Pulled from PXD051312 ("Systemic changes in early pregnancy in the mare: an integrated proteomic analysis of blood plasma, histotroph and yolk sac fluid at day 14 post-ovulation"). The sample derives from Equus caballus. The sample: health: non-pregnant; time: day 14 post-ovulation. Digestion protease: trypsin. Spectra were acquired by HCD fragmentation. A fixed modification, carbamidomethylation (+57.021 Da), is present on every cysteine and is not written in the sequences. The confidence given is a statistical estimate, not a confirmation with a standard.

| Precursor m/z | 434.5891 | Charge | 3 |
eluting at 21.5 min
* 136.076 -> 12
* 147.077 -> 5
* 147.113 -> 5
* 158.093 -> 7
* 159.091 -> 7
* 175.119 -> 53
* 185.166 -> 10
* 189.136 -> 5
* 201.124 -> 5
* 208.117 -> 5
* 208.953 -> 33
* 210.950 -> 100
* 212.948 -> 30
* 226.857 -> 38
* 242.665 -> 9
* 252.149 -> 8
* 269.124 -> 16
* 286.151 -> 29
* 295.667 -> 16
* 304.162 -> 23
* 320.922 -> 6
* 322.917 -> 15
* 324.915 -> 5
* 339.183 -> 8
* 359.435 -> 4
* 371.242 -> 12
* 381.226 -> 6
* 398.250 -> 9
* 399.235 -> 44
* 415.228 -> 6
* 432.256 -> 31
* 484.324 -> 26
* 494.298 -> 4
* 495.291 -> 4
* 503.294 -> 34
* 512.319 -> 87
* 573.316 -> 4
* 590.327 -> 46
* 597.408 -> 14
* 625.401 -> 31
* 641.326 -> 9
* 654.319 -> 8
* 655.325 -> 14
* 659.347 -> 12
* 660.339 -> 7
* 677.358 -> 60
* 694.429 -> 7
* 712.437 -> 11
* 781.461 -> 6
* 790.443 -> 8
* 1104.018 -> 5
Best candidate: ERILLSSAKER
P(correct): 99%
Elemental formula: C55H100N18O18
Explained intensity: 64%
Backbone bonds with an ion: 9 of 10
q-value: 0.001
Protein: Albumin (ALB, P35747)
Species: Equus caballus
Order taken from the database: E1-R2
Explained peaks: 512.319: b4 | 677.358: y6 | 175.119: y1 | 590.327: y5 | 399.235: b3 | 503.294: y4 | 625.401: b5 | 432.256: y3 | 286.151: b2 | 484.324: a4 | 304.162: y2 | 269.124: b2-NH3 | 295.667: y5^2 | 597.408: a5 | 659.347: y6-H2O | 371.242: a3 | 712.437: b6 | 339.183: y6^2 | 790.443: y7 | 252.149: y4^2 | 694.429: b6-H2O | 158.093: y1-NH3 | 781.461: b7-H2O | 381.226: b3-H2O | 415.228: y3-NH3 | 208.117: y3-NH3^2 | 201.124: internal-LS | 495.291: b4-NH3